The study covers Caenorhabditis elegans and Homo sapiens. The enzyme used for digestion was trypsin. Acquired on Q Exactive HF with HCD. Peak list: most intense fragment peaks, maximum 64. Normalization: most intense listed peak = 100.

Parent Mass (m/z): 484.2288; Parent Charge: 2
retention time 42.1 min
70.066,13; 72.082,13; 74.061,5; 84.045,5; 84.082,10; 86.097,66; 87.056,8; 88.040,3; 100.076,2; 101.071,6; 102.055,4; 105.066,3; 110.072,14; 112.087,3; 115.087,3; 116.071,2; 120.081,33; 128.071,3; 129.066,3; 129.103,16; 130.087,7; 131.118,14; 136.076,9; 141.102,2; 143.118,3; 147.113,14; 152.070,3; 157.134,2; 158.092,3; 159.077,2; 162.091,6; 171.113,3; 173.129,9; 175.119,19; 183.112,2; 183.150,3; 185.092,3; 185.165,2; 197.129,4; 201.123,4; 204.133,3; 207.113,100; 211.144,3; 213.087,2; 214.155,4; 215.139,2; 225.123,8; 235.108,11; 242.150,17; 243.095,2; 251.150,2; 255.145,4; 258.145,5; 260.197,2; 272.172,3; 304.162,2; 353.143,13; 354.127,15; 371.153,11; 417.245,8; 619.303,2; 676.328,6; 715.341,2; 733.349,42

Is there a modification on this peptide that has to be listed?
No reportable modification.

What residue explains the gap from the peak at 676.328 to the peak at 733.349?
Observed 57.021, residue mass 57.021, matched to glycine (G).

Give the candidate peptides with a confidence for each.
SFGGSDLER
Reliability: 99%

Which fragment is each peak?
207.113 is a2; 86.097 is immonium L/I; 733.349 is y7; 120.081 is immonium F; 175.119 is y1; 235.108 is b2; 417.245 is y3; 676.328 is y6; 84.045 is immonium E-H2O; 102.055 is immonium E; 158.092 is y1-NH3; 112.087 is immonium R-NH3; 88.040 is immonium D; 715.341 is y7-H2O; 304.162 is y2; 619.303 is y5

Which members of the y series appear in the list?
y1, y2, y3, y5, y6 and y7.

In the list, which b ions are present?
b2.